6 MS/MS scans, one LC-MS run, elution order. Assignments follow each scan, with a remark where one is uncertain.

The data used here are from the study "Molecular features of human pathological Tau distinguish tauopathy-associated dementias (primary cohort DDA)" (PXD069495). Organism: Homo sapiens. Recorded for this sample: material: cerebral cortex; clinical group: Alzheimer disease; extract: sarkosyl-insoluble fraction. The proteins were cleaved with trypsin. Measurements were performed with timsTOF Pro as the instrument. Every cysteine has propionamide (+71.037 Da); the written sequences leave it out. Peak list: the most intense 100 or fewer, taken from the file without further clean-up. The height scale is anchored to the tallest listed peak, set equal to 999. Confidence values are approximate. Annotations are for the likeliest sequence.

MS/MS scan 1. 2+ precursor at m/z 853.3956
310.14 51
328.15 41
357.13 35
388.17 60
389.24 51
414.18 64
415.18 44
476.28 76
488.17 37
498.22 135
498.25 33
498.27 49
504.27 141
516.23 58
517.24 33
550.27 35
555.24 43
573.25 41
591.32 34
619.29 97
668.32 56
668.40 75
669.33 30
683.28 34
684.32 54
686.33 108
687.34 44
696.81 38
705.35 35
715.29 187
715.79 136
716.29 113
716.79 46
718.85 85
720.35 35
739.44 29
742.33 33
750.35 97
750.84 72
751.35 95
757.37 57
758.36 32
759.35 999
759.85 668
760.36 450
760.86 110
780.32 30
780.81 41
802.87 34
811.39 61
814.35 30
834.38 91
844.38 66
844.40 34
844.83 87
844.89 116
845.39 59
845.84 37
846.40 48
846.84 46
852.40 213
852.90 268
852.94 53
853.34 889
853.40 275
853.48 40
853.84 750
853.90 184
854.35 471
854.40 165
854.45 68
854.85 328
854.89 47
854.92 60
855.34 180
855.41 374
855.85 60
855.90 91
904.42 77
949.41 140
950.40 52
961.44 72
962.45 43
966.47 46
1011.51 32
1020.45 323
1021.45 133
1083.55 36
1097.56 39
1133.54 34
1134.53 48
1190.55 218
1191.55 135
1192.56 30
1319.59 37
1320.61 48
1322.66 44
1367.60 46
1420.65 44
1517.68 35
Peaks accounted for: 389.24 [y3 +LEK], 504.27 [y4 +D], 619.29 [y5 +N(deam)], 720.35 [y6 +T], 834.38 [y7 +N], 949.41 [y8 +D], 1020.45 [y9 +A], 1133.54 [y10 +L], 1190.55 [y11 +G], 1319.59 [y12 +E], 1420.65 [y13 +T], 1517.68 [y14 +P], 759.35 [y14++], 802.87 [y15++ +S], 516.23 [b5], 573.25 [b6 +G], 686.33 [b7 +L], 757.37 [b8 +A], 750.35 [y14-H2O++], 498.22 [b5-H2O], 555.24 [b6-H2O], 668.32 [b7-H2O], 844.38 [precursor-H2O++], 844.89 [precursor-NH3++], 853.40 [precursor++], 310.14 [int PTE-H2O], 328.15 [int PTE], 415.18 [int SPTE], 498.25 [int PTEGL], 517.24 [b5 isotope], 687.34 [b7 isotope], 750.84 [y14-H2O++ isotope], 751.35 [y14-H2O++ 2nd isotope], 759.85 [y14++ isotope], 760.36 [y14++ 2nd isotope], 760.86 [y14++ 3rd isotope], 845.39 [precursor-NH3++ isotope], 853.90 [precursor++ isotope], 854.40 [precursor++ 2nd isotope], 854.89 [precursor++ 3rd isotope], 950.40 [y8 isotope], 1021.45 [y9 isotope], 1191.55 [y11 isotope], 1192.56 [y11 2nd isotope], 1320.61 [y12 isotope]
Candidate: TSPTEGLADNTN(deam)DLEK (99%)
PTMs: deamidation on N12 | Calculated monoisotopic mass: 1704.7690 Da | Error: +4.5 ppm | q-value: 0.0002 | Observed mass: 1704.777 Da | Order not shown by the fragments: L14-K16

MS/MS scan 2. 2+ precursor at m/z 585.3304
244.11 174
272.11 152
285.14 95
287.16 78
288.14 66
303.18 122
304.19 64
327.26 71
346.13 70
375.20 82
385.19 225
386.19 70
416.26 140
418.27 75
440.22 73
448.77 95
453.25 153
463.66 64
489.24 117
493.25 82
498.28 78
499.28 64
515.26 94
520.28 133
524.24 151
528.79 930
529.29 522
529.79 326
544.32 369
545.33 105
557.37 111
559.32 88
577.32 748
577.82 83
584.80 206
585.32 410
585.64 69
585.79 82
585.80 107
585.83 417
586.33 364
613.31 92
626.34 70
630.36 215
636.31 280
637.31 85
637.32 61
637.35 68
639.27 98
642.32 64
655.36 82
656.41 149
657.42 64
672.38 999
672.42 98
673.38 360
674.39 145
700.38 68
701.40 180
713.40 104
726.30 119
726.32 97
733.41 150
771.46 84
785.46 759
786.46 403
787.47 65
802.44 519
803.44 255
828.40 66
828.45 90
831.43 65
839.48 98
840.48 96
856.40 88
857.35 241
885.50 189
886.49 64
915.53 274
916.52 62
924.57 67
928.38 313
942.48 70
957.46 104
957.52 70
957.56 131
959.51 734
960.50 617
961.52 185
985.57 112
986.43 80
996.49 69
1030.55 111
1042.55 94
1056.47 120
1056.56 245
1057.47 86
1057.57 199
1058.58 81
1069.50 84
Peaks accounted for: 303.18 [y2 +QR], 416.26 [y3 +I], 544.32 [y4 +Q], 672.38 [y5 +Q], 785.46 [y6 +I], 959.51 [y7 +C], 1056.56 [y8 +P], 528.79 [y8++], 385.19 [b3 +LPC], 498.28 [b4 +I], 626.34 [b5 +Q], 655.36 [y5-NH3], 942.48 [y7-NH3], 386.19 [b3 isotope], 529.29 [y8++ isotope], 529.79 [y8++ 2nd isotope], 545.33 [y4 isotope], 673.38 [y5 isotope], 674.39 [y5 2nd isotope], 786.46 [y6 isotope], 787.47 [y6 2nd isotope], 1057.57 [y8 isotope], 1058.58 [y8 2nd isotope]
Candidate: LPCIQQIQR (99%)
PTMs: only the fixed ones | Calculated monoisotopic mass: 1168.6387 Da | Error: +6.5 ppm | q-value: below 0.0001 | Observed mass: 1168.646 Da | Order not shown by the fragments: Q8-R9

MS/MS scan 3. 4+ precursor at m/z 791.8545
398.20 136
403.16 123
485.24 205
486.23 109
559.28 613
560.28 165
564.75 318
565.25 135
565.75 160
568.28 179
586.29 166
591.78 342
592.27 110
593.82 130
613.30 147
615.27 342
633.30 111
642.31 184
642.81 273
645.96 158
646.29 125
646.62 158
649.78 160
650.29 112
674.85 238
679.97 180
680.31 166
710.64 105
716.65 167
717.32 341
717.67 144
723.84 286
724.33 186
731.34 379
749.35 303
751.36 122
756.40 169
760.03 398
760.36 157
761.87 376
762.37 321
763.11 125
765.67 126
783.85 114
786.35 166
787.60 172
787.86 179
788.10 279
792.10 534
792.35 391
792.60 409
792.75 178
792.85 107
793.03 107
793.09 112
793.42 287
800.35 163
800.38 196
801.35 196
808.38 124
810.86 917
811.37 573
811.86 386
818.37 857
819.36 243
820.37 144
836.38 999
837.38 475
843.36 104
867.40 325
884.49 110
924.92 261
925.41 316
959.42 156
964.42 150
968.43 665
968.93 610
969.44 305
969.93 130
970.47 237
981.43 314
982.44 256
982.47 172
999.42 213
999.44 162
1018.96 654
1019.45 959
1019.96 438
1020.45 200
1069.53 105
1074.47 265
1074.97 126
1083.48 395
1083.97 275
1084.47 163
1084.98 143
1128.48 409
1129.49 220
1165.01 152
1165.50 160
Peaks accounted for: 559.28 [y5], 982.47 [y8 +KKS(ph)], 591.78 [y10++ +AE], 642.31 [y11++ +T], 723.84 [y12++ +Y], 810.86 [y13++ +C], 867.40 [y14++ +L], 924.92 [y15++ +D], 968.43 [y16++ +S], 645.96 [y16+++], 1018.96 [y17++ +T], 1083.48 [y18++ +E], 1165.01 [y19++ +Y], 398.20 [b4], 485.24 [b5 +S], 586.29 [b6 +T], 749.35 [b7 +Y], 836.38 [b8 +S], 999.44 [b9 +Y], 1128.48 [b10 +E], 756.40 [y7-H3PO4], 884.49 [y8-H3PO4], 633.30 [y11-H2O++], 674.85 [y12-H3PO4++], 761.87 [y13-H3PO4++], 959.42 [y16-H2O++], 1074.47 [y18-H2O++], 568.28 [b6-H2O], 731.34 [b7-H2O], 818.37 [b8-H2O], 819.36 [b8-NH3], 981.43 [b9-H2O], 808.38 [a8], 787.60 [precursor-NH3++++], 642.81 [y11++ isotope], 646.29 [y16+++ isotope], 646.62 [y16+++ 2nd isotope], 762.37 [y13-H3PO4++ isotope], 787.86 [precursor-NH3++++ isotope], 788.10 [precursor-NH3++++ 2nd isotope], 820.37 [b8-NH3 isotope], 837.38 [b8 isotope], 925.41 [y15++ isotope], 968.93 [y16++ isotope], 969.44 [y16++ 2nd isotope], 982.44 [b9-H2O isotope], 1019.45 [y17++ isotope], 1019.96 [y17++ 2nd isotope], 1074.97 [y18-H2O++ isotope], 1083.97 [y18++ isotope], 1084.47 [y18++ 2nd isotope], 1084.98 [y18++ 3rd isotope], 1129.49 [b10 isotope]
Candidate: PTQASTYSYETSDLCYTAEKKS(ph)PSEAR (45%); else TPQASTYSYETSDLCYTAEKKS(ph)PSEAR (30%)
Two adjacent residues could be the other way round.
Observed mass: 3163.389 Da

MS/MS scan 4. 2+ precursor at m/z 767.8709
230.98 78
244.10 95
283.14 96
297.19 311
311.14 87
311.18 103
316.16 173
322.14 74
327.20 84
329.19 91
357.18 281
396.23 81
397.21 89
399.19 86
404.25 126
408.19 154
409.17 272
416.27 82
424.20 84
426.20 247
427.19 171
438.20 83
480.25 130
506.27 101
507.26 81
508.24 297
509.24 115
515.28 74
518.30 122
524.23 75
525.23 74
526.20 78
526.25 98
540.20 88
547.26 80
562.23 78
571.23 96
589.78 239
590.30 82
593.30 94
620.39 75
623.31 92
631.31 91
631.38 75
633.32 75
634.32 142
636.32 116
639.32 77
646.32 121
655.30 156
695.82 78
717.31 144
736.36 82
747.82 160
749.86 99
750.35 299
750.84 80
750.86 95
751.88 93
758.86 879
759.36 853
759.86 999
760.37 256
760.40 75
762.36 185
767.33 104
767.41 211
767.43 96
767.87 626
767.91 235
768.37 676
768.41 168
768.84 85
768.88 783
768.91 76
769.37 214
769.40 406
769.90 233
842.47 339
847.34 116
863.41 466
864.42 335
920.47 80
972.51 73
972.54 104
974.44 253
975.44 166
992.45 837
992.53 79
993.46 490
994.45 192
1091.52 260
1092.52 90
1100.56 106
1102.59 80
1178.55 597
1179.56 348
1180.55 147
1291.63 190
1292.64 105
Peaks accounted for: 404.25 [y3 +KEK], 518.30 [y4 +N], 633.32 [y5 +D], 762.36 [y6 +E], 863.41 [y7 +T], 992.45 [y8 +E], 1091.52 [y9 +V], 1178.55 [y10 +S], 589.78 [y10++], 1291.63 [y11 +I], 646.32 [y11++], 244.10 [b2 +QD], 357.18 [b3 +I], 974.44 [y8-H2O], 426.20 [b4-H2O], 427.19 [b4-NH3], 526.25 [b5-NH3], 655.30 [b6-NH3], 758.86 [precursor-H2O++], 767.87 [precursor++], 759.36 [precursor-H2O++ isotope], 759.86 [precursor-H2O++ 2nd isotope], 768.37 [precursor++ isotope], 768.88 [precursor++ 2nd isotope], 864.42 [y7 isotope], 975.44 [y8-H2O isotope], 993.46 [y8 isotope], 1092.52 [y9 isotope], 1179.56 [y10 isotope], 1180.55 [y10 2nd isotope], 1292.64 [y11 isotope]
Candidate: QDISVETEDNKEK (99%)
PTMs: none | Calculated monoisotopic mass: 1533.7158 Da | Error: +7.4 ppm | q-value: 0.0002 | Observed mass: 1533.727 Da | Order not shown by the fragments: Q1-D2, K11-K13

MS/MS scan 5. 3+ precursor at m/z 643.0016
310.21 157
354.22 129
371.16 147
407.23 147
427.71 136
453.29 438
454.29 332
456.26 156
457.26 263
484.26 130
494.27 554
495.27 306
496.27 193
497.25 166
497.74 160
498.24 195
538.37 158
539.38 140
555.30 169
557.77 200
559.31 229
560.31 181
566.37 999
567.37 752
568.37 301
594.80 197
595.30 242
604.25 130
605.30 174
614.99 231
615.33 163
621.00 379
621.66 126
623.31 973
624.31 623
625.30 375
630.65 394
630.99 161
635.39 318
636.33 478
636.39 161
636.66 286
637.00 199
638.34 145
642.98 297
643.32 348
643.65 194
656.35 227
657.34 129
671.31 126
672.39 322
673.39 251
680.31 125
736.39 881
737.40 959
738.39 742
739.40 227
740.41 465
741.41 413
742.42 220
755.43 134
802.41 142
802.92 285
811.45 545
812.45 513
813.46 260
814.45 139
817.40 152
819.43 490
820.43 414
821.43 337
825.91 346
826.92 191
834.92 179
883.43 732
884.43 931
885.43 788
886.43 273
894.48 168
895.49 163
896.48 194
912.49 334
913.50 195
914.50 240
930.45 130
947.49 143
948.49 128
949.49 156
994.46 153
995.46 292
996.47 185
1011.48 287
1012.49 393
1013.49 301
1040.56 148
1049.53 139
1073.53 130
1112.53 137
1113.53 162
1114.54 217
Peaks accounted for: -
Candidate: none found
Observed mass: 1925.983 Da

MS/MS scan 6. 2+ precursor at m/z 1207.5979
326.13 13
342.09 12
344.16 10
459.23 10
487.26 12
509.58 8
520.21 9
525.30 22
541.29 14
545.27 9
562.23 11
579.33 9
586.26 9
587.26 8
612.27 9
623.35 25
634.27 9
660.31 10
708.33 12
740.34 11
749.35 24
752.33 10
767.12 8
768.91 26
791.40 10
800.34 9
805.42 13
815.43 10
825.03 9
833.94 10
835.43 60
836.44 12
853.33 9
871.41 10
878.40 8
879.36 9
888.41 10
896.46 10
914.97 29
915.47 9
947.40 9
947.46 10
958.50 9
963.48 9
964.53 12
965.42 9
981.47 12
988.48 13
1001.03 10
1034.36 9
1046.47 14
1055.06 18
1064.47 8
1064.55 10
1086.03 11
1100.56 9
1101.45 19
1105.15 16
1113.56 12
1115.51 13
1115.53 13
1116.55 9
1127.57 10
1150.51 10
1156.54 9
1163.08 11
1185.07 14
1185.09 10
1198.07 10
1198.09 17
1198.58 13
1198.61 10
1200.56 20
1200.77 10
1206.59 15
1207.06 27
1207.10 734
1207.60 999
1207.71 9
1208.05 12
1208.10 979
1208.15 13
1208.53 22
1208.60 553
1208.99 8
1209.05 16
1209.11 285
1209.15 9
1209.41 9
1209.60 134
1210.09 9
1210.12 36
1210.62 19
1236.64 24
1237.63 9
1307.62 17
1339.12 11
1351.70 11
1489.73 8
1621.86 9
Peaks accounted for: 623.35 [y5], 835.43 [y7 +PD], 1236.64 [y10 +CVK], 879.36 [b7], 1198.61 [precursor-H2O++], 1207.60 [precursor++], 836.44 [y7 isotope], 1208.10 [precursor++ isotope], 1208.60 [precursor++ 2nd isotope], 1209.11 [precursor++ 3rd isotope], 1237.63 [y10 isotope]
Candidate: (carb)-ATELEYESVLCVKPDVSVYR (35%)
Observed mass: 2413.181 Da